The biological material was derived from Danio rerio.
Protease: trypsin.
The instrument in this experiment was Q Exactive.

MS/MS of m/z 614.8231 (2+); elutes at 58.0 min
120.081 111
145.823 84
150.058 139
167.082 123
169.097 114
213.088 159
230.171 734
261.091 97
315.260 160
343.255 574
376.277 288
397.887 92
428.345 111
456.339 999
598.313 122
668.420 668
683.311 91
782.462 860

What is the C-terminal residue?
M = methionine.

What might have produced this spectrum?
1) [TMT6plex]-LIPDNPAEM, probability 99%

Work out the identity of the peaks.
456.339,b2
782.462,b5
230.171,whole tag
668.420,b4
343.255,b1
315.260,a1
213.088,internal-PD
150.058,y1
169.097,internal-PA
428.345,a2
261.091,y2-H2O

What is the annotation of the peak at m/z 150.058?
At m/z 150.058: y1, corresponding to the last residue (M), charge 1+.

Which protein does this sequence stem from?
Glutathione S-transferase rho (gstr, Q1L907), residues 88 to 96.